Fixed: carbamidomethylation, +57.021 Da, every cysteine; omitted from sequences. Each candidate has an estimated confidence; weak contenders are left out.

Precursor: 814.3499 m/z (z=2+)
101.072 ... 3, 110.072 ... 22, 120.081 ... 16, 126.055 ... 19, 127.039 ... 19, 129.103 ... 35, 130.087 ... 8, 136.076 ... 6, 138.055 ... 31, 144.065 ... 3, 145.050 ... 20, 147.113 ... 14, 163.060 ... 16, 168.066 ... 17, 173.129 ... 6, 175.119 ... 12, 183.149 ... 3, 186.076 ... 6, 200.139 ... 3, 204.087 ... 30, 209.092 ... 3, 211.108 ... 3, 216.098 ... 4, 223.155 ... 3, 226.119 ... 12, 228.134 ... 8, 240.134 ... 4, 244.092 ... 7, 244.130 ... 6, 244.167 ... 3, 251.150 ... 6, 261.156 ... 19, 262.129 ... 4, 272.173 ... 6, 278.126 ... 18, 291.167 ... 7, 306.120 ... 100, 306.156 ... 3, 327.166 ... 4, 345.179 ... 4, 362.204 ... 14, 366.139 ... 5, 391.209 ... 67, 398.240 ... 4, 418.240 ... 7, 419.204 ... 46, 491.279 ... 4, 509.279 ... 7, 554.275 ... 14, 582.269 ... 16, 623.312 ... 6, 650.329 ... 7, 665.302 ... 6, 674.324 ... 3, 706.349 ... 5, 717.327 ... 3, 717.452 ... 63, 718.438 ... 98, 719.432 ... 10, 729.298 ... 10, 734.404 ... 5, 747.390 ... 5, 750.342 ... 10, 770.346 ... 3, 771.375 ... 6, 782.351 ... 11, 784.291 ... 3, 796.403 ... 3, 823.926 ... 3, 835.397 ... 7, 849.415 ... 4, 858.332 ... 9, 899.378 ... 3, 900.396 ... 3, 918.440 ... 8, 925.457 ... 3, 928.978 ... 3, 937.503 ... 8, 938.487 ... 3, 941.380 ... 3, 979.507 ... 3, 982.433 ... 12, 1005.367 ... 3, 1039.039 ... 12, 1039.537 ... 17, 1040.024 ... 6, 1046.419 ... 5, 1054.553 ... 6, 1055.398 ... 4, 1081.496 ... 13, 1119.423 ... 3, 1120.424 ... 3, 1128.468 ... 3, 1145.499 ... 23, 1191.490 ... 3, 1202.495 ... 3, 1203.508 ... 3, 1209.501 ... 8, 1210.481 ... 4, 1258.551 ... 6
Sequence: (pyro)-QGHIYM(ox)EM(ox)NFTNK (99%)
Monoisotopic mass: 1626.6807 Da; Mass error: +2.8 ppm; Explained intensity: 47%; Backbone bonds with an ion: 10 of 12; Source protein: AP-2 complex subunit beta (AP2B1, P63010); Taxon: Homo sapiens; Observed mass: 1626.685 Da; Order not shown by the fragments: Q1-H3
Fragment ions: 101.07 = immonium Q; 110.07 = immonium H; 120.08 = immonium F; 129.10 = y1-H2O; 130.09 = y1-NH3; 136.08 = immonium Y; 147.11 = y1; 244.13 = y2-NH3; 261.16 = y2; 278.13 = a3; 306.12 = b3; 345.18 = y3-NH3; 362.20 = y3; 391.21 = a4; 419.20 = b4; 509.28 = y4; 554.28 = a5; 582.27 = b5; 623.31 = y5; 665.30 = b6-CH4SO; 706.35 = y6-CH4SO; 729.30 = b6; 770.35 = y6; 782.35 = prec-CH4SO++; 835.40 = y7-CH4SO; 858.33 = b7; 899.38 = y7; 941.38 = b8-CH4SO; 982.43 = y8-CH4SO; 1005.37 = b8; 1046.42 = y8; 1119.42 = b9; 1120.42 = b9 iso1; 1145.50 = y9-CH4SO; 1191.49 = y9-H2O; 1202.50 = b10-CH4SO; 1203.51 = b10-CH4SO iso1; 1209.50 = y9

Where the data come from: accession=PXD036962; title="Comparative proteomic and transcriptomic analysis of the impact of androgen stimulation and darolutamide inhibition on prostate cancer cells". Source organism: Homo sapiens. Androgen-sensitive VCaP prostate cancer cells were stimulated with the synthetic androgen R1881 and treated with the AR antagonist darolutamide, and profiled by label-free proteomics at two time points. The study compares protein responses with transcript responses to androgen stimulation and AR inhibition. The protein sample was treated with trypsin for digestion. Mass spectrometer Q Exactive Plus, fragmentation HCD.